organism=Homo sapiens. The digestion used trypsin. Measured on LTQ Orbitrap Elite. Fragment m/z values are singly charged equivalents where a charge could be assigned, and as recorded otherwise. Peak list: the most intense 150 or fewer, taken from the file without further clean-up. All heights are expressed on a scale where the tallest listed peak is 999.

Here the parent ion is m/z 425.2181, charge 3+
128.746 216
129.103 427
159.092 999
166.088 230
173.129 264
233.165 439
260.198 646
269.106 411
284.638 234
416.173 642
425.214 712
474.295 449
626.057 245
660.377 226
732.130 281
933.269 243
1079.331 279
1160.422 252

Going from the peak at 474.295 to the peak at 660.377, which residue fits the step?
A difference of 186.082 is observed; it matches tryptophan (W), residue mass 186.079.

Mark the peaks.
159.09 W immonium, 260.20 y2+, 416.17 b3+, 474.30 y4+, 129.10 y1-H2O+, 269.11 b2+, 660.38 y5+

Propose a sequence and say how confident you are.
#1 MHFPTWVDLK | confident

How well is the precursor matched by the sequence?
Using the theoretical m/z of 425.2181, one obtains an error of 0.0 ppm.

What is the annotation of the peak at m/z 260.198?
mz=260.198; ion=y2+; description=the last 2 residues (LK), charge 1+